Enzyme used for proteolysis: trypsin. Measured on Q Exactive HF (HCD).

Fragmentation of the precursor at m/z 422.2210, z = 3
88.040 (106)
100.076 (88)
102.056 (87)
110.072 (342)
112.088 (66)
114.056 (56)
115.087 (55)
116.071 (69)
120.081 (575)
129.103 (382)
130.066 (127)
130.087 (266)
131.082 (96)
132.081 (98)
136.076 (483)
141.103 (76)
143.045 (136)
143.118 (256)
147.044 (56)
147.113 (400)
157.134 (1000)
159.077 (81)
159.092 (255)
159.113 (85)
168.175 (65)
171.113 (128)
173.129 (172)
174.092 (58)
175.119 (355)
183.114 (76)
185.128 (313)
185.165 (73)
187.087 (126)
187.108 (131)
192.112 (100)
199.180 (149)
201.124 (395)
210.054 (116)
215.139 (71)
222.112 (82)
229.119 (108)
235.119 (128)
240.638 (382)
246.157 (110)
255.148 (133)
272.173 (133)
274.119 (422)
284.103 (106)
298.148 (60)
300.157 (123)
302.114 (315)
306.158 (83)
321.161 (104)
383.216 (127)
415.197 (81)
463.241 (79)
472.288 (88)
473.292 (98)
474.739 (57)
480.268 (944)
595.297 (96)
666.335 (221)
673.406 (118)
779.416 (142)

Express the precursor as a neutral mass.
1263.641 Da, obtained as 3 × (m/z − 1.00728).

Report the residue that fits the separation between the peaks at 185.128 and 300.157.
The residue matching the gap of 115.029 is aspartate (D), residue mass 115.027.

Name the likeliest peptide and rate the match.
ALDWLADPHAR
Confidence: firm, 99%
Runners-up: none close

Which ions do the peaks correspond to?
175.119 (y1), 246.157 (y2), 383.216 (y3), 192.112 (y3^2), 480.268 (y4), 240.638 (y4^2), 595.297 (y5), 298.148 (y5^2), 666.335 (y6), 779.416 (y7), 185.128 (b2), 300.157 (b3), 463.241 (y4-NH3), 474.739 (y8-NH3^2), 157.134 (a2), 306.158 (int(PHA)), 415.197 (int(LDW)), 88.040 (Imm-D), 110.072 (Imm-H), 112.088 (Imm-R-NH3), 159.092 (Imm-W)